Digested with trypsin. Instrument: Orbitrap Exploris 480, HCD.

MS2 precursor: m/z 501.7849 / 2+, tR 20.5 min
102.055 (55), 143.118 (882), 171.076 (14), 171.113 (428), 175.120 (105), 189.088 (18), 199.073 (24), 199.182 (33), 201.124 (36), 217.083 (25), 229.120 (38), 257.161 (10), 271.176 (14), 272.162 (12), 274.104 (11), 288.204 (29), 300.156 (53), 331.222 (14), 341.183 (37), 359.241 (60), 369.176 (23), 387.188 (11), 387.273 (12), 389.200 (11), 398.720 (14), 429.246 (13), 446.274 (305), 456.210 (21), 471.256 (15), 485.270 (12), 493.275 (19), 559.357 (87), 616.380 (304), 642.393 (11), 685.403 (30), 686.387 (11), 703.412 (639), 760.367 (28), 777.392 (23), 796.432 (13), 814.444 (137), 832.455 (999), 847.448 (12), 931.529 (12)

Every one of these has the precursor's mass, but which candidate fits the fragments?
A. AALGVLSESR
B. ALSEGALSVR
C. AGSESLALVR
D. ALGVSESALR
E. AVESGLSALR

Selected: E, AVESGLSALR. Tally of matched b and y ions: 2 for A, 3 for B, 3 for C, 5 for D and 12 for E.

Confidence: 99%
Peak assignments: 175.120 y1; 288.204 y2; 359.241 y3; 446.274 y4; 559.357 y5; 616.380 y6; 703.412 y7; 832.455 y8; 931.529 y9; 171.113 b2; 300.156 b3; 387.188 b4; 271.176 y2-NH3; 429.246 y4-NH3; 685.403 y7-H2O; 686.387 y7-NH3; 814.444 y8-H2O; 369.176 b4-H2O; 143.118 a2; 272.162 a3; 493.275 parent-NH3++; 189.088 int ES-CO; 199.073 int ES-H2O; 201.124 int LS; 217.083 int ES; 229.120 int VE; 274.104 int ESG; 102.055 imm E